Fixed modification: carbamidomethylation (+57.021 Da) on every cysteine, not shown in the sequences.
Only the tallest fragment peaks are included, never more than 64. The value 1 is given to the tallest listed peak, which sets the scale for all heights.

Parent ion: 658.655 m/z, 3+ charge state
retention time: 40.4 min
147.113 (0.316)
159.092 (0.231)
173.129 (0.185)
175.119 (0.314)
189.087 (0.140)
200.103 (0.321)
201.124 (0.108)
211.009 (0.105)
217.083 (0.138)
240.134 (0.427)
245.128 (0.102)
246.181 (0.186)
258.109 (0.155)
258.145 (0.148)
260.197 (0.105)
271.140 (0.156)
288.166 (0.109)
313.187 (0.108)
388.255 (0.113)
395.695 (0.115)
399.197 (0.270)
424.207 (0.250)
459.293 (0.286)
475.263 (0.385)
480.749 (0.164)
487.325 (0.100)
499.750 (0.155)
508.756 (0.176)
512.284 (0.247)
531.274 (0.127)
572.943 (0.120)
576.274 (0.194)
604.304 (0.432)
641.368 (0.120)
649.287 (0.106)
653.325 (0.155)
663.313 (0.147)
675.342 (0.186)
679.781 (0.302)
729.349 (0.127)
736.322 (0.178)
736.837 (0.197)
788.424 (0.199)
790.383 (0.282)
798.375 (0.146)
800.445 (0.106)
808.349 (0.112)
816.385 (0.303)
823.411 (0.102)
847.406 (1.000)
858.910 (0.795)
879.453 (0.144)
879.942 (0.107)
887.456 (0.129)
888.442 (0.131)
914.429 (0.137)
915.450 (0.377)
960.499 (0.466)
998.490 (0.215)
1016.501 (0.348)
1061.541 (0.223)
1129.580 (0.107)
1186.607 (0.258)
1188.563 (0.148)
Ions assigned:
- 147.11: y1
- 240.13: b2-H2O
- 246.18: y2
- 258.15: b2
- 487.33: y4
- 572.94: y14+++
- 663.31: y11++
- 808.35: b13++
- 858.91: y14++
- 879.45: y7
- 914.43: b15++
- 1188.56: y10
Peptide matches:
1. KEPFFHGHDNYDQLVK - 0.99
Mods: none
Elemental formula: C91H128N24O26
Backbone bonds with an ion: 8 of 15
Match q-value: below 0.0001
Observed mass: 1972.943 Da
Probably co-isolated: SINREESVTLGWEGKDR, charge 3, m/z 659.33; its peaks: y1 175.12, b2 201.12, y4 475.26, y5 604.30, b6 729.35, y6 790.38, b7 816.39, y7 847.41, b8 915.45, b9 1016.50, y9 1061.54, b10 1129.58, b11 1186.61

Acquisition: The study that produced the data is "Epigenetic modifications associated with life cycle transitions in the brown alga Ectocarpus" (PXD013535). Source organism: Ectocarpus siliculosus. Sample conditions: strain: Ec32; material: histones from isolated nuclei; extract: acid-extracted histones, SDS-PAGE gel band, protease digest. The peptides come from proteins digested with trypsin. Instrument used: Q Exactive HF-X. Fragmentation used: HCD.